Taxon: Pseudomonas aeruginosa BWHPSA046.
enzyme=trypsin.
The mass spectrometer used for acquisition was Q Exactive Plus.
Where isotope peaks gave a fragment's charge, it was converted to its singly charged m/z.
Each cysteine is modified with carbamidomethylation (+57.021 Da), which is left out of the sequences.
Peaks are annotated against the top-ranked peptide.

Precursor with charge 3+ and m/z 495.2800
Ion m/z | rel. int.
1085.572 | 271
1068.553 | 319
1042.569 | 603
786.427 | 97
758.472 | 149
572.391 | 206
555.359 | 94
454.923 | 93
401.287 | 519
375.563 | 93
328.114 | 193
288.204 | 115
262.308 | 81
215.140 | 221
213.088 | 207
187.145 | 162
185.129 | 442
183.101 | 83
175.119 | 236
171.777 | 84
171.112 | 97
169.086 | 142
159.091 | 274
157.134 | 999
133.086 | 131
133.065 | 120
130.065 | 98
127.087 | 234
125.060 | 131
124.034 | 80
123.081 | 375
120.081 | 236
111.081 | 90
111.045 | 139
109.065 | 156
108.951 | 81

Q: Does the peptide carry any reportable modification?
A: Yes. To report: carbamylation on K9.

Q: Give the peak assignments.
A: 157.134: a(2); 159.091: imm(W); 175.119: y(1); 185.129: b(2); 187.145: LT-CO internal; 213.088: PD internal; 215.140: LT internal; 288.204: y(2); 328.114: PDD internal; 401.287: y(3); 555.359: y(4)-NH3; 572.391: y(4); 758.472: y(5); 1068.553: y(8)-NH3; 1085.572: y(8)

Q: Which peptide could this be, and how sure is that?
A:
* AILTPDDWK(carb)LLR | 90%

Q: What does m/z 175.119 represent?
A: m/z 175.119 corresponds to y(1), i.e. the last residue (R), charge 1+.

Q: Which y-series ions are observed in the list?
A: y1, y2, y3, y4, y5 and y8.